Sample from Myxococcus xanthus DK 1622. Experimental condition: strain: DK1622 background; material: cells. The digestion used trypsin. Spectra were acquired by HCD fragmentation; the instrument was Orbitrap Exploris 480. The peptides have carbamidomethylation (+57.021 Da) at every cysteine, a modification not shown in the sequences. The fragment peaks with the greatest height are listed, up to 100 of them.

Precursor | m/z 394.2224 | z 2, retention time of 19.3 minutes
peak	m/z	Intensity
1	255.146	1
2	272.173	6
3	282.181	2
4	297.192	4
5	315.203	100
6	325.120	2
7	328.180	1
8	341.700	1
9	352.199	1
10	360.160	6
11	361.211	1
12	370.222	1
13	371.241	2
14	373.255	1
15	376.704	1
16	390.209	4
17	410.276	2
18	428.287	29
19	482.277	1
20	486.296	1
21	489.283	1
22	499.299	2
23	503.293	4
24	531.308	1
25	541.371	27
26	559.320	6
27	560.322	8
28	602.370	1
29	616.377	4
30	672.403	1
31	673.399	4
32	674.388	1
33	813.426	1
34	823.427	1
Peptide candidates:
- DMIIPAK (99%)
Molecular formula: C35H62N8O10S | Share of listed intensity explained: 73% | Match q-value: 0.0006 | Protein match: DNA-directed RNA polymerase subunit beta' (rpoC, Q1D7U2) | Measured neutral mass: 786.430 Da | Order not fixed by the main ion series: D1-M2, P5-K7
Assigned peaks: 282.181 int IPA; 297.192 y3-H2O; 315.203 y3; 360.160 b3; 410.276 y4-H2O; 428.287 y4; 541.371 y5